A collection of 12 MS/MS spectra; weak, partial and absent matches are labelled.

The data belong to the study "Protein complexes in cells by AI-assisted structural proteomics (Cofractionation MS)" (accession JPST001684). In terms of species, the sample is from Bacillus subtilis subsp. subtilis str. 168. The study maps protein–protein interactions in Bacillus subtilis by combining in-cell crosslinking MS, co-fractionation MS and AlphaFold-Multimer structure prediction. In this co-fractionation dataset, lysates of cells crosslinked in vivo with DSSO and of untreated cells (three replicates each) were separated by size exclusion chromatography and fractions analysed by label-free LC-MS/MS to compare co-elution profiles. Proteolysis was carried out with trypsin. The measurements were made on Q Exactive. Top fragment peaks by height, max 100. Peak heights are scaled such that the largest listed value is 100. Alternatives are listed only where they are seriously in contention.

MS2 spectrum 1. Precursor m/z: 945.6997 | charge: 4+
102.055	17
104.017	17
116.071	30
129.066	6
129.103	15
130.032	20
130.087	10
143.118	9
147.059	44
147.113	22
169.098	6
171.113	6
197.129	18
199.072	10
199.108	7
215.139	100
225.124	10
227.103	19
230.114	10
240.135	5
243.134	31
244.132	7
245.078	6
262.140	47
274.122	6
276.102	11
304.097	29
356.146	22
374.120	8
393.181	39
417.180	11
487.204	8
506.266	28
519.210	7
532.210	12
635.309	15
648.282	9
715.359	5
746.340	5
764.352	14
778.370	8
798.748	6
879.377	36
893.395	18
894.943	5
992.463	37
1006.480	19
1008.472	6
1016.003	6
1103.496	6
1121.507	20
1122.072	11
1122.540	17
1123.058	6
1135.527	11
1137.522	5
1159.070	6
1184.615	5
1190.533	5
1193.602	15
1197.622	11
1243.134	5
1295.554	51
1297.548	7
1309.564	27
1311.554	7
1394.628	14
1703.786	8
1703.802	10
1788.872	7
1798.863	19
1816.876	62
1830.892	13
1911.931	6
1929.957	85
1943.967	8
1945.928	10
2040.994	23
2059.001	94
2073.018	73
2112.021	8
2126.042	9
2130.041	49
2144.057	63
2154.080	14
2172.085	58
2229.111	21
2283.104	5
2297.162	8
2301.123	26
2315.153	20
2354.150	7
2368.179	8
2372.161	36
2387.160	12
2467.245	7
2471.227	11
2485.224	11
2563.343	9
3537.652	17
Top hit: EIPEEYKEQAEELRNSLIE[+14.0157]AVC[+71.0371]ELDEELMDK, speculative
Precursor neutral mass: 3778.770 Da
Fragment assignments: 102.055 a(1), 129.103 y(1)-H2O, 130.087 y(1)-NH3, 143.118 int. AV-CO, 147.113 y(1), 171.113 int. AV, 199.108 int. PE-CO, 215.139 a(2), 225.124 b(2)-H2O, 227.103 int. PE, 243.134 b(2), 244.132 y(2)-H2O, 245.078 int. DE, 262.140 y(2), 274.122 int. VC[+71.0371], 276.102 int. C[+71.0371]E-CO, 304.097 int. C[+71.0371]E, 356.146 int. PEE, 374.120 int. DEE, 393.181 y(3), 417.180 int. C[+71.0371]EL, 487.204 int. ELDE, 506.266 y(4), 519.210 int. PEEY, 532.210 int. C[+71.0371]ELD, 635.309 y(5), 648.282 y(10)^2, 746.340 y(6)-H2O, 764.352 y(6), 879.377 y(7), 992.463 y(8), 1103.496 y(9)-H2O, 1121.507 y(9), 1193.602 b(20)^2, 1243.134 b(21)^2, 1295.554 y(10), 1394.628 y(11), 1703.786 y(14)-H2O, 1816.876 y(15)-H2O, 1945.928 b(16), 2040.994 b(17)-H2O, 2059.001 b(17), 2154.080 b(18)-H2O, 2172.085 b(18), 2315.153 b(19), 2368.179 b(20)-H2O, 2467.245 b(21)-H2O, 3537.652 y(29)

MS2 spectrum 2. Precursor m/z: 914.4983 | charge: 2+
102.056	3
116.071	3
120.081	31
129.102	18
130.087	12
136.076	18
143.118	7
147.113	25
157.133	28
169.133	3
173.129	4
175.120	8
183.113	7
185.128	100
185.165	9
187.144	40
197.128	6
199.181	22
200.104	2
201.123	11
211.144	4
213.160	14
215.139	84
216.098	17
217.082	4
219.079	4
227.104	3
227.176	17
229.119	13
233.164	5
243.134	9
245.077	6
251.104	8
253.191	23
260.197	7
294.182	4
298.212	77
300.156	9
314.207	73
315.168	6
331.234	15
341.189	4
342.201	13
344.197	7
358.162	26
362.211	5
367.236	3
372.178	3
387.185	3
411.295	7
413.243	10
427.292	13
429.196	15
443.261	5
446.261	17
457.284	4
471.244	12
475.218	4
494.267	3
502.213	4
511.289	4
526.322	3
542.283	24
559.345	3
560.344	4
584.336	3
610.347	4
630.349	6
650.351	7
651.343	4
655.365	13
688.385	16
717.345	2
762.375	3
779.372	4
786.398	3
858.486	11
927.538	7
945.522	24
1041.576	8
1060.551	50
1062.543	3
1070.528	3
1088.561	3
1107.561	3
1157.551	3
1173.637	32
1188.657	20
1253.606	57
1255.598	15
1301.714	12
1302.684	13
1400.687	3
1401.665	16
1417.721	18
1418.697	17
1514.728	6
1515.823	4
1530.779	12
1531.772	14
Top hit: no confident match
Precursor neutral mass: 1826.982 Da

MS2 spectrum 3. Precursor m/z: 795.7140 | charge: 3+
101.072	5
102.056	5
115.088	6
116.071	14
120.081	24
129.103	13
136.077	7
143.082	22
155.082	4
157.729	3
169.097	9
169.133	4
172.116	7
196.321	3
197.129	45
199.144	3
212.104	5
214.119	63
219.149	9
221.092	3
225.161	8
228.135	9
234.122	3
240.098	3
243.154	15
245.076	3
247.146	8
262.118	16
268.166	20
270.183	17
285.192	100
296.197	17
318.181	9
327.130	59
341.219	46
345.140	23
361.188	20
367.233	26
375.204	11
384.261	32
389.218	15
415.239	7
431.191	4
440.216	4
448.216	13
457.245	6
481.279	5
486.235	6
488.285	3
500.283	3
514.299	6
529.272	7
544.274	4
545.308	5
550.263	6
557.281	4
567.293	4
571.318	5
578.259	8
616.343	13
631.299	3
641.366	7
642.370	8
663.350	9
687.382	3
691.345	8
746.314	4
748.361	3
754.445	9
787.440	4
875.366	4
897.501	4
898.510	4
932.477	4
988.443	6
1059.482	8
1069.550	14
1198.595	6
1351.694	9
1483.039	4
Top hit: ERLIELE[+14.0157]GDEQALEDC[+71.0371]FYK, speculative
Precursor neutral mass: 2384.120 Da
Fragment assignments: 101.072 Q immonium, 102.056 a(1), 120.081 F immonium, 129.103 y(1)-H2O, 136.077 Y immonium, 440.216 y(3)-NH3, 457.245 y(3), 631.299 y(4), 641.366 b(5), 746.314 y(5), 754.445 b(6), 875.366 y(6), 897.501 b(7), 898.510 b(7) iso1, 988.443 y(7), 1059.482 y(8), 1069.550 b(9), 1198.595 b(10)

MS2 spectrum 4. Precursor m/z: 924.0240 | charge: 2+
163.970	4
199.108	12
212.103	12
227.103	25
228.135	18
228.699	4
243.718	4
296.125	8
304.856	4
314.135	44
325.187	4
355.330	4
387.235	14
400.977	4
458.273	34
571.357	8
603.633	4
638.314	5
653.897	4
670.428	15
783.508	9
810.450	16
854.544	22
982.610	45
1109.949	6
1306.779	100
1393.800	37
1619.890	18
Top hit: INPESPNIQAIVIAPTR[Methyl], good
Calculated mass: 1846.0312 Da
Error: +1.2 ppm
Precursor neutral mass: 1846.033 Da
Order not shown by the fragments: I1-N2, N7-I8, P15-R17
Fragment assignments: 199.108 int. PT, 212.103 int. NP, 227.103 int. PE, 228.135 b(2), 296.125 int. PES-H2O, 314.135 int. PES, 325.187 b(3), 387.235 y(3), 458.273 y(4), 571.357 y(5), 638.314 b(6), 653.897 y(12)^2, 670.428 y(6), 783.508 y(7), 810.450 y(15)^2, 854.544 y(8), 982.610 y(9), 1306.779 y(12), 1393.800 y(13), 1619.890 y(15)

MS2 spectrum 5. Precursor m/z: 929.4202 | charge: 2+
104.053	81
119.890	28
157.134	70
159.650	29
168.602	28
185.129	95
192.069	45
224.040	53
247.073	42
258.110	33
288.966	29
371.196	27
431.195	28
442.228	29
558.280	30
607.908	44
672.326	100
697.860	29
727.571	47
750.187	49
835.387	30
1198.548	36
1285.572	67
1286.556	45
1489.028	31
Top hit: LAMDAASSEFYNKED[Dehydrated]GK, speculative
Precursor neutral mass: 1856.826 Da
Fragment assignments: 104.053 M immonium, 157.134 a(2), 185.129 b(2), 247.073 int. MD, 258.110 int. DAA, 431.195 b(4), 558.280 y(5), 672.326 y(6), 835.387 y(7), 1198.548 y(10), 1285.572 y(11)

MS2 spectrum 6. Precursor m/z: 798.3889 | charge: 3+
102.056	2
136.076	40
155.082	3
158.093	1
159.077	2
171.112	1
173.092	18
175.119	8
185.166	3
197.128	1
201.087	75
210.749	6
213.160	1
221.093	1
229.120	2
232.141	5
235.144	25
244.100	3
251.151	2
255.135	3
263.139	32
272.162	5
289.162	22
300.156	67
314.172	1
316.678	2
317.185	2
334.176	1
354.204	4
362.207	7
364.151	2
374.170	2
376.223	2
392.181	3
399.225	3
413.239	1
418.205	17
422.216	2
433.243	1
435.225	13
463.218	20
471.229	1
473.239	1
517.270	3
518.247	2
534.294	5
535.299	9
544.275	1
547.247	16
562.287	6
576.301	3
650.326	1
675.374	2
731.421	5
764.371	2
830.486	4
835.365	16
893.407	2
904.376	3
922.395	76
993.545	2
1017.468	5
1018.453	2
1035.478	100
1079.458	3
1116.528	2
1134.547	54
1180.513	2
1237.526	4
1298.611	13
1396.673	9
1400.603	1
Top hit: no peptide assigned
Precursor neutral mass: 2392.145 Da

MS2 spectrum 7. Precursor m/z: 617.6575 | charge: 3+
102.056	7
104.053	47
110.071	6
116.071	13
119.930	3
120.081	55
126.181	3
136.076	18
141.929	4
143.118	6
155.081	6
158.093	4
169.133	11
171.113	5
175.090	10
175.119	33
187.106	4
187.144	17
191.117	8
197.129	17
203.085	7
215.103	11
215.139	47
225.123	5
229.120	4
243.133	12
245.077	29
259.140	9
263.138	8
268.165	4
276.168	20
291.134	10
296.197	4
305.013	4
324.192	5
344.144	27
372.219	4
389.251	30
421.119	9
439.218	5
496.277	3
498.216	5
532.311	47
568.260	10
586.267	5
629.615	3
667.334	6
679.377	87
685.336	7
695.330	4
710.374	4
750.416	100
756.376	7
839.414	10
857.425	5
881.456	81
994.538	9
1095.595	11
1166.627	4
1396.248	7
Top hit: ELVDEVATLMAFE[Methyl]ITR, good
Calculated mass: 1849.9496 Da
Error: +0.6 ppm
Precursor neutral mass: 1849.951 Da
Order not shown by the fragments: E1-L2, V3-E5
Fragment assignments: 102.056 a(1), 104.053 M immonium, 120.081 F immonium, 143.118 int. VA-CO, 158.093 y(1)-NH3, 171.113 int. VA, 175.090 int. MA-CO, 175.119 y(1), 187.106 int. VD-CO, 203.085 int. MA, 215.103 int. VD, 215.139 a(2), 225.123 b(2)-H2O, 229.120 int. EV, 243.133 b(2), 245.077 int. DE, 259.140 y(2)-NH3, 263.138 int. FE[Methyl]-CO, 276.168 y(2), 291.134 int. FE[Methyl], 324.192 b(3)-H2O, 344.144 int. VDE, 372.219 y(3)-NH3, 389.251 y(3), 439.218 b(4)-H2O, 532.311 y(4), 568.260 b(5)-H2O, 586.267 b(5), 667.334 b(6)-H2O, 679.377 y(5), 685.336 b(6), 750.416 y(6), 756.376 b(7), 839.414 b(8)-H2O, 857.425 b(8), 881.456 y(7), 994.538 y(8), 1095.595 y(9), 1166.627 y(10)

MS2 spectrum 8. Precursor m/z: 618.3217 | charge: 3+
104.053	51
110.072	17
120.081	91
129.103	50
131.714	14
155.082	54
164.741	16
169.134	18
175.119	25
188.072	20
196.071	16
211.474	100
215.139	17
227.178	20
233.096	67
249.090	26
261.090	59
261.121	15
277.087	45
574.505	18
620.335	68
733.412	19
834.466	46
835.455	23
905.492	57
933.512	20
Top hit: MEILNSM[Oxidation]LATLSE[Methyl]SRK, speculative; else MEILNSM[Oxidation]LATLSESR[Methyl]K, speculative
Precursor neutral mass: 1851.943 Da
Fragment assignments (top candidate): 104.053 M immonium, 129.103 y(1)-H2O, 233.096 a(2), 261.090 b(2), 620.335 y(5), 733.412 y(6), 834.466 y(7)

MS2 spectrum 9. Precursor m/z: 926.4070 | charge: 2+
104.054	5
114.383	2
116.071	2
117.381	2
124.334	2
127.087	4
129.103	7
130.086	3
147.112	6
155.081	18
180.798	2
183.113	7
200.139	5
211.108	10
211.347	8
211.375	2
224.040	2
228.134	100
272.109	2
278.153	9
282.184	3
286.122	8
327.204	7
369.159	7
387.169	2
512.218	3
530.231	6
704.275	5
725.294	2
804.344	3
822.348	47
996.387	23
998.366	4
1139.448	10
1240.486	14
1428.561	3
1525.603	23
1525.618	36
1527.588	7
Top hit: LNVPGMTE[+14.0157]C[+71.0371]PSC[+71.0371]GEMK, tentative
Precursor neutral mass: 1850.799 Da
Fragment assignments: 104.054 M immonium, 127.087 int. PG-CO, 129.103 y(1)-H2O, 130.086 y(1)-NH3, 147.112 y(1), 155.081 int. PG, 200.139 a(2), 211.108 b(2)-NH3, 228.134 b(2), 278.153 y(2), 286.122 int. PGM, 327.204 b(3), 387.169 int. PGMT, 530.231 int. PGMTE[+14.0157], 704.275 int. PGMTE[+14.0157]C[+71.0371], 725.294 y(6), 804.344 y(7)-H2O, 822.348 y(7), 996.387 y(8), 1139.448 y(9), 1240.486 y(10), 1428.561 y(12), 1525.618 y(13)

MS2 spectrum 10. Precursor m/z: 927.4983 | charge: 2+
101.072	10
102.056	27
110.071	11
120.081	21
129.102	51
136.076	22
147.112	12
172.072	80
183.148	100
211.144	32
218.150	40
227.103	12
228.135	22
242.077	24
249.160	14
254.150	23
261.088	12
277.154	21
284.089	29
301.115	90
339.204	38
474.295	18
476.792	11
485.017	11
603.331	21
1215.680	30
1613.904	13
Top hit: NGEPIQTGDLLLEIE[Methyl]KA, speculative
Precursor neutral mass: 1852.982 Da
Fragment assignments: 101.072 Q immonium, 102.056 E immonium, 172.072 b(2), 218.150 y(2), 284.089 b(3)-NH3, 301.115 b(3), 339.204 int. PIQ, 474.295 y(4), 603.331 y(5), 1215.680 y(11)

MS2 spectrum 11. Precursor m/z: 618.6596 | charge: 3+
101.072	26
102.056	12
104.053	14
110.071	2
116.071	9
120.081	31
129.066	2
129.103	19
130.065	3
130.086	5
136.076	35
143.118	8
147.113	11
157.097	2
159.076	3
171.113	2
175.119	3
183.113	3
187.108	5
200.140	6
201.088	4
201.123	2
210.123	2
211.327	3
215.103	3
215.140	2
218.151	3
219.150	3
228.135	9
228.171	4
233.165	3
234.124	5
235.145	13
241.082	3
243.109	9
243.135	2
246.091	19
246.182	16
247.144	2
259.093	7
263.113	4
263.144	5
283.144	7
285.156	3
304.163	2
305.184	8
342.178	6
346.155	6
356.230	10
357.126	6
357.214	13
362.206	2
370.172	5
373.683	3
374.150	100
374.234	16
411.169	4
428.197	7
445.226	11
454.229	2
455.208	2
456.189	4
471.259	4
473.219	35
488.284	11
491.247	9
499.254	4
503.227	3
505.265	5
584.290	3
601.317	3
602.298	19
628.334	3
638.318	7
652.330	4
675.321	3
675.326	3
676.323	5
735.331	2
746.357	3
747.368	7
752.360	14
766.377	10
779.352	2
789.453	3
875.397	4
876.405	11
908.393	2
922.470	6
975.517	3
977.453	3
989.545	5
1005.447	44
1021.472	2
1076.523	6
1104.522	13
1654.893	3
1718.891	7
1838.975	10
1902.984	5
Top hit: VYVKGELE[Methyl]GINFGESAK, fair
Precursor neutral mass: 1852.957 Da
Fragment assignments: 102.056 E immonium, 120.081 F immonium, 129.103 y(1)-H2O, 130.086 y(1)-NH3, 136.076 Y immonium, 147.113 y(1), 200.140 y(2)-H2O, 201.123 y(2)-NH3, 218.151 y(2), 235.145 a(2), 263.144 b(2), 305.184 y(3), 362.206 b(3), 491.247 y(5), 638.318 y(6), 735.331 y(7)-NH3, 752.360 y(7), 789.453 b(7), 922.470 y(9), 989.545 b(9)

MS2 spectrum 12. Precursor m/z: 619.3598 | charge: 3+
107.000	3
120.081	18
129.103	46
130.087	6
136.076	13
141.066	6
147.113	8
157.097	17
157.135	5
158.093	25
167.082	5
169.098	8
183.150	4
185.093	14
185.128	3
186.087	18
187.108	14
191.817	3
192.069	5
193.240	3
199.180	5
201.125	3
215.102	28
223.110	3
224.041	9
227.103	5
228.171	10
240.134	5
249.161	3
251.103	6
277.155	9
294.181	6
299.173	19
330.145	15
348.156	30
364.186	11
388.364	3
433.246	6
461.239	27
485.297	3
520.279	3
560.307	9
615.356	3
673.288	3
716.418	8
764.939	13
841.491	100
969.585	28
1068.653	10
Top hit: VDIPSYLVKPGQTIGVR[Methyl], speculative
Precursor neutral mass: 1855.058 Da
Fragment assignments: 136.076 Y immonium, 187.108 a(2), 215.102 b(2), 330.145 int. PSY-H2O, 348.156 int. PSY, 364.186 int. SYL, 461.239 int. IPSY, 485.297 y(9)^2, 560.307 int. PSYLV, 716.418 y(13)^2, 764.939 y(14)^2, 841.491 y(8), 969.585 y(9), 1068.653 y(10)